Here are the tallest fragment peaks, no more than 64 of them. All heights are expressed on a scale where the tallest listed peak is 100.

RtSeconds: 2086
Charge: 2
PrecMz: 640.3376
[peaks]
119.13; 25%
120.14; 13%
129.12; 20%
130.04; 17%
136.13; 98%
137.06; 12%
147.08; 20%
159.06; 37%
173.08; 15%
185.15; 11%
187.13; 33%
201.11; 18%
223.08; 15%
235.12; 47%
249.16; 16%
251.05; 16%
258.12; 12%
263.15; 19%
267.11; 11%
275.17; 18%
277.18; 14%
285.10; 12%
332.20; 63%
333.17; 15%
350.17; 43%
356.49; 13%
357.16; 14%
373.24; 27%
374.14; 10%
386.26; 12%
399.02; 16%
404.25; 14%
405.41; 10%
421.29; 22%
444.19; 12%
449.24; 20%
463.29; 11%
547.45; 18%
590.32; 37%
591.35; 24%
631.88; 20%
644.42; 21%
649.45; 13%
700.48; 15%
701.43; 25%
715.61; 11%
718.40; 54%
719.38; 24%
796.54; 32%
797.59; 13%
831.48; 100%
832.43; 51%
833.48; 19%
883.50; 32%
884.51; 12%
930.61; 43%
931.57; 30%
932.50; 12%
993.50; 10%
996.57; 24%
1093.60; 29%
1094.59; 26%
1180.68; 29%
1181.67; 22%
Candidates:
#1 VSYVIQWEQK (99%)
Molecular formula: C60H90N14O17 | Calculated mass: 1278.6608 Da | Error: -0.1 ppm | Matched intensity: 52% | Cleavages seen: 9 of 9
Marked peaks: y1 147.08, y2 275.17, y3 404.25, y4 590.32, y5 718.40, y6 831.48, y7 930.61, y8 1093.60, y8++ 547.45, y9 1180.68, b2 187.13, b3 350.17, b4 449.24, y1-H2O 129.12, y3-H2O 386.26, b3-H2O 332.20, a4 421.29, immonium Y 136.13, y5 M+1 719.38, y6 M+1 832.43, y7 M+1 931.57, y9 M+1 1181.67

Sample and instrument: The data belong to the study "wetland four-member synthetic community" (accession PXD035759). The proteins underwent trypsin digestion. Run on LTQ Orbitrap Elite, fragmented with HCD. Fragment m/z values are accurate only to about 0.5.